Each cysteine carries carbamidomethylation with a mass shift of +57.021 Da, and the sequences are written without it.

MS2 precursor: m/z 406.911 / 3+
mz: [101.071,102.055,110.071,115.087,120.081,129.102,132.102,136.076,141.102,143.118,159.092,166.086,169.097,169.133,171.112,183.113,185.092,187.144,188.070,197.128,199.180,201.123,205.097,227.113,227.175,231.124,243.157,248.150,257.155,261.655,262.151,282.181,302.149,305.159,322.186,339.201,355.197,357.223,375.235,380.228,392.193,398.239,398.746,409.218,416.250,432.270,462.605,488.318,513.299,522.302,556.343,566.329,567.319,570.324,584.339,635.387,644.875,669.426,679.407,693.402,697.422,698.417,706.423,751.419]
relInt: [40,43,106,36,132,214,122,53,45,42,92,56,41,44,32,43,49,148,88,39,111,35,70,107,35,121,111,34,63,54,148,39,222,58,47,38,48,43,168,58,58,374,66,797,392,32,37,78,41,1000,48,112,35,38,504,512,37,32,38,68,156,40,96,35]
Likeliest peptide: KTVSPALISRF 0.99
Modified residues: none
Calculated mass: 1217.7132 Da
Explained intensity: 67%
Bonds covered: 7 of 10
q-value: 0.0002
Precursor neutral mass: 1217.711 Da
Order not shown by the fragments: K1-S4
Assigned peaks:
- imm(F), 120.081
- PA-CO internal, 141.102
- y1+, 166.086
- PA internal, 169.097
- TV-H2O internal, 183.113
- SP internal, 185.092
- LI-CO internal, 199.180
- TV internal, 201.123
- LI internal, 227.175
- b5-H2O++, 248.150
- b5++, 257.155
- y4++, 261.655
- PAL internal, 282.181
- y2-NH3+, 305.159
- y2+, 322.186
- VSPA internal, 355.197
- ISR internal, 357.223
- y3-NH3+, 392.193
- b4-H2O+, 398.239
- y3+, 409.218
- b4+, 416.250
- b5+, 513.299
- y4+, 522.302
- a6+, 556.343
- b6-H2O+, 566.329
- b6-NH3+, 567.319
- b6+, 584.339
- y5+, 635.387
- a7+, 669.426
- b7-H2O+, 679.407
- b7+, 697.422
- y6+, 706.423

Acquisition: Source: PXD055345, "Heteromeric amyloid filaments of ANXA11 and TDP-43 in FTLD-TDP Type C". Sample: Homo sapiens. Experimental condition: material: prefrontal cortex, sarkosyl-insoluble filament extract; clinical group: FTLD-TDP type C; extract: sarkosyl-insoluble, chymotrypsin digest; fraction: 2. Proteolytic enzyme: chymotrypsin. Mass spectrometer Q Exactive Plus, fragmentation HCD.